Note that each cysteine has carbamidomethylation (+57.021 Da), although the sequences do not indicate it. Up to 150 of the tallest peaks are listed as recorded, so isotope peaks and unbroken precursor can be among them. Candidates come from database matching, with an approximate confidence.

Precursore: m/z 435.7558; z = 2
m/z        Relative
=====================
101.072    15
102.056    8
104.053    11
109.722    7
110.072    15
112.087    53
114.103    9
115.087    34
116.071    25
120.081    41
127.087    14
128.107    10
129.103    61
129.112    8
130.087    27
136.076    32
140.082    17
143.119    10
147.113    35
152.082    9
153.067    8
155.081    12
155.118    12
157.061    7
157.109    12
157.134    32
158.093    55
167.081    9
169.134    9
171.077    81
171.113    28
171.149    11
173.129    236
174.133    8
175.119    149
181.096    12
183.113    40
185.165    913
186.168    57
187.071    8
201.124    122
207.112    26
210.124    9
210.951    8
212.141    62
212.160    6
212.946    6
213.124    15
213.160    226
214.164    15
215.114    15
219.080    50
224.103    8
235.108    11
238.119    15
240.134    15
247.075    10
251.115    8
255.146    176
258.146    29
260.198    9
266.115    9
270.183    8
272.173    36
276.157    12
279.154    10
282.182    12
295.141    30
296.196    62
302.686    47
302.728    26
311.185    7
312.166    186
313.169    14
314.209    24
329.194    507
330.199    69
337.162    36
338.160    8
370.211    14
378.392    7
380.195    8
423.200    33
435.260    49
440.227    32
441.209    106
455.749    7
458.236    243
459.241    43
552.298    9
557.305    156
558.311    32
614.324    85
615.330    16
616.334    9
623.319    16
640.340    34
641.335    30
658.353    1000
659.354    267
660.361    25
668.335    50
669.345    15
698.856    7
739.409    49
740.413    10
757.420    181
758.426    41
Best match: IVTVEGPR
Match confidence: confident
Modifications: none; Chemical formula: C38H67N11O12; Matched intensity: 79%; Backbone bonds with an ion: 7 of 7; Taxon: Neurospora crassa; Order not fixed by the main ion series: none
Matched peaks: [(175.119, "y1"), (272.173, "y2"), (329.194, "y3"), (458.236, "y4"), (557.305, "y5"), (279.154, "y5(2+)"), (658.353, "y6"), (757.420, "y7"), (213.160, "b2"), (314.209, "b3"), (157.109, "y1-H2O"), (158.093, "y1-NH3"), (255.146, "y2-NH3"), (311.185, "y3-H2O"), (312.166, "y3-NH3"), (440.227, "y4-H2O"), (441.209, "y4-NH3"), (640.340, "y6-H2O"), (739.409, "y7-H2O"), (370.211, "y7-H2O(2+)"), (296.196, "b3-H2O"), (185.165, "a2"), (127.087, "int GP-CO"), (155.081, "int GP"), (173.129, "int VT-CO"), (183.113, "int VT-H2O"), (187.071, "int EG"), (201.124, "int VT"), (102.056, "Imm-E"), (112.087, "Imm-R-NH3"), (129.112, "Imm-R"), (174.133, "int VT-CO isotope"), (186.168, "a2 isotope"), (214.164, "b2 isotope"), (313.169, "y3-NH3 isotope"), (330.199, "y3 isotope"), (459.241, "y4 isotope"), (558.311, "y5 isotope"), (659.354, "y6 isotope"), (660.361, "y6 2nd isotope"), (740.413, "y7-H2O isotope"), (758.426, "y7 isotope")]

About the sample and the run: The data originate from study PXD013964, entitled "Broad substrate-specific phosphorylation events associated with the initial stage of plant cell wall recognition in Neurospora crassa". The sample was obtained from Neurospora crassa. Digestion: trypsin. Run on Q Exactive.